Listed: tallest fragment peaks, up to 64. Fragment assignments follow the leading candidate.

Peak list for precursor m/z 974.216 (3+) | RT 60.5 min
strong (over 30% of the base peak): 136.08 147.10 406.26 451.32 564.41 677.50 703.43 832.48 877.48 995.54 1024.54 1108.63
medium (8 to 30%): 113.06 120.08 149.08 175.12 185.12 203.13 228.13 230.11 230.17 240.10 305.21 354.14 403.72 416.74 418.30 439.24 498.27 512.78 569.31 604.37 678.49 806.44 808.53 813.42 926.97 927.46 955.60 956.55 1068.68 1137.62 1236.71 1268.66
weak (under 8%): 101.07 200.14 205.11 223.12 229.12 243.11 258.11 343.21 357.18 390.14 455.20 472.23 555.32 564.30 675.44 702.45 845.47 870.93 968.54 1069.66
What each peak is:
451.32: y1 +K[+304.2071]
564.41: y2 +L
808.53: y4 +ML
955.60: y5 +F
1068.68: y6 +L
406.26: b1 +[+304.2071]-T
604.37: b3 +PT
703.43: b4 +V
832.48: b5 +E
995.54: b6 +Y
1108.63: b7 +I
1268.66: b8 +C[+57.0215]
675.44: a4
968.54: p-NH3+++
200.14: NI-CO internal
228.13: NI internal
229.12: VE internal
230.11: TQ internal
243.11: QN internal
101.07: imm. Q
120.08: imm. F
136.08: imm. Y
305.21: intact tag
Proposed peptides:
- [+304.2071]-TPTVEYIC[+57.0215]TQQNILFMLLK[+304.2071] | confident, 99%
Calculated mass: 2919.6099 Da; Source protein: Calcium-binding protein 39 (Cab39, Q06138); Position in protein: 114-132; Observed mass: 2919.626 Da; Order taken from the database: P2-T3, T9-I13, M16-L17

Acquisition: The sample under study is from Mus musculus. Experimental condition: material: medial prefrontal cortex. Digestion enzyme: trypsin. The spectra were recorded on Orbitrap Fusion Lumos.